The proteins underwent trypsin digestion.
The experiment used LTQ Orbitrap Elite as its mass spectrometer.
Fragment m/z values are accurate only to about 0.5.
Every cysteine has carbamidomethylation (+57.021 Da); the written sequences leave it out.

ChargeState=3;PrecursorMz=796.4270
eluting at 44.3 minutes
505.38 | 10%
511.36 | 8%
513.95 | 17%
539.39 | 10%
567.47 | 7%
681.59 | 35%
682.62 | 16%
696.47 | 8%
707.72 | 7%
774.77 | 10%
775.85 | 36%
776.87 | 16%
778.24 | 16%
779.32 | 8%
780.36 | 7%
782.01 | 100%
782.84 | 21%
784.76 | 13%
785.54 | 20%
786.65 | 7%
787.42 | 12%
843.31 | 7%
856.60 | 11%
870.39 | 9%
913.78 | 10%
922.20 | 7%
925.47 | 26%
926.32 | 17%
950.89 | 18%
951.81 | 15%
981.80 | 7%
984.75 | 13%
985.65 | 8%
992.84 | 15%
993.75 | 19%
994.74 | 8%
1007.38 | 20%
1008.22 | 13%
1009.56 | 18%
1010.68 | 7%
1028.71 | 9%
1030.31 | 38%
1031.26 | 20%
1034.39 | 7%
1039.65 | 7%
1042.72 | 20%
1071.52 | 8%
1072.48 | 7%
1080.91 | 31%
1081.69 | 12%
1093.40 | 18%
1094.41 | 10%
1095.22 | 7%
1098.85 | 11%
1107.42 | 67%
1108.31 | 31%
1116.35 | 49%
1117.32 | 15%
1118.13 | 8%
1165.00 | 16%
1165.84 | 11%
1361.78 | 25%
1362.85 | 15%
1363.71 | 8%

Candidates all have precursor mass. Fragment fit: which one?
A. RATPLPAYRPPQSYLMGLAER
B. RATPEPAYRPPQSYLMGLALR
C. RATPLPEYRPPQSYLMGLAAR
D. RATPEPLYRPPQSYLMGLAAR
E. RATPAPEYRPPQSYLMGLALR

Option A. Matches (b and y ions) = 18 for A, 7 for B, 9 for C, 7 for D and 7 for E.

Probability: 0.99
Matched peaks:
- y9, 1039.65
- y12, 1361.78
- y12 2+, 681.59
- y16 2+, 925.47
- y17 2+, 981.80
- y18 2+, 1030.31
- y19 2+, 1080.91
- y20 2+, 1116.35
- b5, 539.39
- b8, 870.39
- b9 2+, 513.95
- b15 2+, 856.60
- b16 2+, 922.20
- b17 2+, 950.89
- b18 2+, 1007.38
- b19 2+, 1042.72
- b20 2+, 1107.42
- b9-NH3, 1009.56
- b9-NH3 isotope, 1010.68
- y12 isotope, 1362.85